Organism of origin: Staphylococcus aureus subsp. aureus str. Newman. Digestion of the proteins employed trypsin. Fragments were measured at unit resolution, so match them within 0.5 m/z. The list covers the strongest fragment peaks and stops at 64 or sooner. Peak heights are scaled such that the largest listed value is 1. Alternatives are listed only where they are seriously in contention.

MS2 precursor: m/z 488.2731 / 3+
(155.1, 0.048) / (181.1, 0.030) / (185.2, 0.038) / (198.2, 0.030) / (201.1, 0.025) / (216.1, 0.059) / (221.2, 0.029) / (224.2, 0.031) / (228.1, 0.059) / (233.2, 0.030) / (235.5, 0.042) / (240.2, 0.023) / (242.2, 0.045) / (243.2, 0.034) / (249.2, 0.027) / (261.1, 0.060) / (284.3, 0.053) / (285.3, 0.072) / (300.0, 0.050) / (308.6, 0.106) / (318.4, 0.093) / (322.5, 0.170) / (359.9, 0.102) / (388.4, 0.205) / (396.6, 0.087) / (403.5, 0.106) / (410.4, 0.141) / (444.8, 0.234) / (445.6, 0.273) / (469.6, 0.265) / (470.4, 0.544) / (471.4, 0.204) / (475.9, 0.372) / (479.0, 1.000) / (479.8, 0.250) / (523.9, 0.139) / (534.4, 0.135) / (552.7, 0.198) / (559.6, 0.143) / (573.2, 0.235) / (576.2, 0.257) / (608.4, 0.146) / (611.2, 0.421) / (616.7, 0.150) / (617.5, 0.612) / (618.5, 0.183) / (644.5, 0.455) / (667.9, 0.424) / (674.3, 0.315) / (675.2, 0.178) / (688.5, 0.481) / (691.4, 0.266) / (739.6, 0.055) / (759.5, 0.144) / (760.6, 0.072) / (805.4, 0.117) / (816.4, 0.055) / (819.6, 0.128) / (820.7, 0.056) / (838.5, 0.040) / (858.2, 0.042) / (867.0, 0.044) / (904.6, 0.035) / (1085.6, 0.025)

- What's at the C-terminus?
  The residue is lysine (K).

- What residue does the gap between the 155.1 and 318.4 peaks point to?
  Delta = 163.3; match: tyrosine (Y) (residue mass 163.1).

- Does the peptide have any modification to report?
  Modified: yes (a heavy SILAC label on K4 and a heavy SILAC label on K13).

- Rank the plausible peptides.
  GAIK[Label:13C(6)15N(2)]EHMASLVYK[Label:13C(6)15N(2)]
Probability: 99%

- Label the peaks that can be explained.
  155.1 [y1]; 224.2 [b3-H2O]; 242.2 [b3]; 318.4 [y2]; 388.4 [b7++]; 410.4 [y7++]; 479.0 [y8++]; 523.9 [b10++]; 534.4 [y9-H2O++]; 573.2 [b11++]; 611.2 [y10++]; 617.5 [y5]; 618.5 [y5 13C]; 644.5 [b6]; 667.9 [y11++]; 688.5 [y6]; 819.6 [y7]; 820.7 [y7 13C]; 1085.6 [y9]

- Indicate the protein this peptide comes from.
  UDP-N-acetylglucosamine 1-carboxyvinyltransferase 1 (murA1, Q931H5), residues 257 to 269.

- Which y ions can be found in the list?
  y1, y2, y5, y6, y7, y8, y9, y10 and y11.

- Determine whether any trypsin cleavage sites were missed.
  No site was missed.